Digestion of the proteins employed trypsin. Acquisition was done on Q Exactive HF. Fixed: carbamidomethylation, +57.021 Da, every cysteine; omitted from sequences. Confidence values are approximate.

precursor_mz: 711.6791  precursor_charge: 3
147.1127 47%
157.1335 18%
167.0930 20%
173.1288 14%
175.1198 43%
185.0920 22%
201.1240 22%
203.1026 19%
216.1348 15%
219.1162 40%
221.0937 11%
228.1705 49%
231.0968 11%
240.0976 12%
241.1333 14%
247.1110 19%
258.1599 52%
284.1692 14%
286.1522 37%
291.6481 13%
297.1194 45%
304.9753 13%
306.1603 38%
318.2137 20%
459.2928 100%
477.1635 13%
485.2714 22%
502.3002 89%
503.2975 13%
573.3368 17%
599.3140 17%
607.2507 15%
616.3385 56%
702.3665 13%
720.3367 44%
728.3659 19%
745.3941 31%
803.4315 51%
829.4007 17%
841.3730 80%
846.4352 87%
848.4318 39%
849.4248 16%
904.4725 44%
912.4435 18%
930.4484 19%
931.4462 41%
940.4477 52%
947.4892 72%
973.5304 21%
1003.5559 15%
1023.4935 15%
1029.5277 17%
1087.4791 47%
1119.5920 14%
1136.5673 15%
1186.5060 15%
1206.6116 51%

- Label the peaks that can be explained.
  y1 (147.1127), y2 (318.2137), y4 (502.3002), y5 (616.3385), y6 (745.3941), y7 (846.4352), y8 (947.4892), b2 (228.1705), b5^2 (306.1603), b7 (841.3730), b8 (940.4477), b9 (1087.4791), y4-17 (485.2714), y5-17 (599.3140), y6-17 (728.3659), y7-17 (829.4007), y8-17 (930.4484), y9-17 (1029.5277), a8 (912.4435), int. VT-28 (173.1288), int. PS (185.0920), int. VT (201.1240), int. TT (203.1026), int. VM(ox)-28 (219.1162), int. YG (221.0937), int. TE (231.0968), int. VM(ox) (247.1110), int. DDVM(ox) (477.1635)

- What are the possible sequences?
  VKYGYDDVM(ox)VTTENPSK(carb)K (very likely)

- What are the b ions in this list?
  b2, b5, b7, b8 and b9.

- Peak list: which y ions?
  y1, y2, y4, y5, y6, y7 and y8.